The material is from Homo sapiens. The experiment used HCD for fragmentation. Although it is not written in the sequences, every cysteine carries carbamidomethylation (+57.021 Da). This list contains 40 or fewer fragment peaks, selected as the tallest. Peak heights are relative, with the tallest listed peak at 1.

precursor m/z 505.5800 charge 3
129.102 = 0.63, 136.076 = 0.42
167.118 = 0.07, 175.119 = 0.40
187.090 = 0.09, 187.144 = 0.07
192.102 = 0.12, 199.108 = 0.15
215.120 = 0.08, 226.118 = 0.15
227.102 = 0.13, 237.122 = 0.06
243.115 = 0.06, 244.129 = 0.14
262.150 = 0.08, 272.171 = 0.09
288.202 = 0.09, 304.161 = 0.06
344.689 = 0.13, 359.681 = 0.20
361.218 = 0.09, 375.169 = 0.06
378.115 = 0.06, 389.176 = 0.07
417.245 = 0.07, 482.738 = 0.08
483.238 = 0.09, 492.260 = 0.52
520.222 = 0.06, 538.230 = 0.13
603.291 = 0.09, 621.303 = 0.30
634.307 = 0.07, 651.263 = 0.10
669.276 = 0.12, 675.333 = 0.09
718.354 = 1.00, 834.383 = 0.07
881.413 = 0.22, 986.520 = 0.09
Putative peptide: KMMDKYPEMVSR [0.90]
Modified residues: none
Molecular formula: C64H107N17O19S3
Mass error: +6.0 ppm
Bond coverage: 7 of 11
From protein: Mast cell carboxypeptidase A (CPA3, P15088)
Location: 131-142
Precursor neutral mass: 1513.718 Da
Stretches of unproven order: K1-K5
Peak assignments:
718.354: y6
492.260: y4
136.076: immonium Y
175.119: y1
621.303: y5
881.413: y7
359.681: y6++
199.108: int(PE-CO)
244.129: int(DK)
538.230: int(MDKY)
227.102: int(PE)
361.218: y3
603.291: y5-H2O
187.090: b3-H2O++
262.150: y2
634.307: b5
375.169: int(MDK)
378.115: int(MMD)
243.115: b2-NH3